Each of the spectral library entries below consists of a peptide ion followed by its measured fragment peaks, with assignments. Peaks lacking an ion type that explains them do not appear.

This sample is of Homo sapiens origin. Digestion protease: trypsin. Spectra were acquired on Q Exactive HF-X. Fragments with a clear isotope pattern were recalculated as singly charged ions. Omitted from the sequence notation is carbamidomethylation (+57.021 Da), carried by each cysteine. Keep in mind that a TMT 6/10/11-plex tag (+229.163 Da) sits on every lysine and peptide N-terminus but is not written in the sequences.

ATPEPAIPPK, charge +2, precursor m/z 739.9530
141.1021, int 2 <PA-28 internal>
169.0972, int 3 <PA internal>
227.1026, int 4 <PE internal>
230.1702, int 64 <intact tag>
273.2121, int 11 <a1>
282.1817, int 4 <PAI internal>
301.2070, int 21 <b1>
358.2653, int 2 <y1-18>
374.2599, int 10 <a2>
376.2758, int 48 <y1>
395.1925, int 5 <PEPA internal>
402.2551, int 29 <b2>
473.3284, int 15 <y2>
508.2773, int 2 <PEPAI internal>
552.3725, int 3 <y3-18>
570.3818, int 100 <y3>
600.3557, int 4 <a4>
628.3518, int 20 <b4>
683.4666, int 2 <y4>
768.4470, int 7 <a6>
796.4418, int 26 <b6>
851.5564, int 6 <y6>
881.5301, int 10 <a7>
909.5240, int 19 <b7>
1077.6515, int 6 <y8>
Certainty: 99%